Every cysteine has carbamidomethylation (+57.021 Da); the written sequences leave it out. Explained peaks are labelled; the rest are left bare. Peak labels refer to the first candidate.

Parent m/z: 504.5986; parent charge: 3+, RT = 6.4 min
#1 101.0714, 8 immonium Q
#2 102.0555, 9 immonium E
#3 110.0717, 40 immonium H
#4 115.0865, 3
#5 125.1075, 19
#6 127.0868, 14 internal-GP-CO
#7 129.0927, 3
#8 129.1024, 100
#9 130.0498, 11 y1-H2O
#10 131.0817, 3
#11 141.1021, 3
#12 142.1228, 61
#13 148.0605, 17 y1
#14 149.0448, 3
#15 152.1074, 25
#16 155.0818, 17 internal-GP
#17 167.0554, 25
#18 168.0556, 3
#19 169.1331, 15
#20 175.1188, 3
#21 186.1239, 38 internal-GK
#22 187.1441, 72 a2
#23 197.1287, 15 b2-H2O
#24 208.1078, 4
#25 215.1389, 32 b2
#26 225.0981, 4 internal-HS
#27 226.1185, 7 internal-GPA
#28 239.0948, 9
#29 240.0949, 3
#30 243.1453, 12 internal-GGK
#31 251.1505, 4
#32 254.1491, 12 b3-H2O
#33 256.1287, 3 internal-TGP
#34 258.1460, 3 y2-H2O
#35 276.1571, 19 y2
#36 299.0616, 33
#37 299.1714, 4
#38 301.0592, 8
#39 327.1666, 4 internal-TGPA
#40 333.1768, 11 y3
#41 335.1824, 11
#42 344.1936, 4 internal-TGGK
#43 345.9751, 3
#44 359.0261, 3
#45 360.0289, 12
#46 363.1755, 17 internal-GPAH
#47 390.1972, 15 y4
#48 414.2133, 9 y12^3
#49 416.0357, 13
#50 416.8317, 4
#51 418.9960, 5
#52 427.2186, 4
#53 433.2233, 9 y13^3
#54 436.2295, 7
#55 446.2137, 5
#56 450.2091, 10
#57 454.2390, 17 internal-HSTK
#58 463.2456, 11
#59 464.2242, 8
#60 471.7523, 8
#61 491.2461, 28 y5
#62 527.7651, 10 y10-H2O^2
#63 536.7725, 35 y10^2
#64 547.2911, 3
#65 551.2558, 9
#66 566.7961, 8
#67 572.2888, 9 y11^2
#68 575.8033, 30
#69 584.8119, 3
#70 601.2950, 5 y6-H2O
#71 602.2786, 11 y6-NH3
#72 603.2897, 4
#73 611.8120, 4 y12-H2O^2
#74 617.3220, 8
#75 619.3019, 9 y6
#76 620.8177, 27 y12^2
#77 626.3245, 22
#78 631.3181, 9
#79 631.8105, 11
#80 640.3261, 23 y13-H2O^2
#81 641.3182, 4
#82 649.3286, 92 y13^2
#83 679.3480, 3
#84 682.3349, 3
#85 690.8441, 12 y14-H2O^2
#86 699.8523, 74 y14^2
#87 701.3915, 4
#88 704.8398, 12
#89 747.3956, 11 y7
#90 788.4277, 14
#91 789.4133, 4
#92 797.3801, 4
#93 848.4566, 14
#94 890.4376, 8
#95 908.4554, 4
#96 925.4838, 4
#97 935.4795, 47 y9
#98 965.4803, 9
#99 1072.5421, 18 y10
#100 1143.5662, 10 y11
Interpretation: LTGPAHSTKQTGGKE
Confidence: confident, 99%
Mods: none | Elemental formula: C63H106N20O23 | Calculated monoisotopic mass: 1510.7740 Da | Protein's organism: Homo sapiens | Residues the ladder does not order: S7-T8

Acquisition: The origin of the sample is Homo sapiens. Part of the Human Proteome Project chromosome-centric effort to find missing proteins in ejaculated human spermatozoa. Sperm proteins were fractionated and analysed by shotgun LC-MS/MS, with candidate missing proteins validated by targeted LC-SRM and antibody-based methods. Experimental condition: material: ejaculated spermatozoa. Ion dissociation was performed by HCD.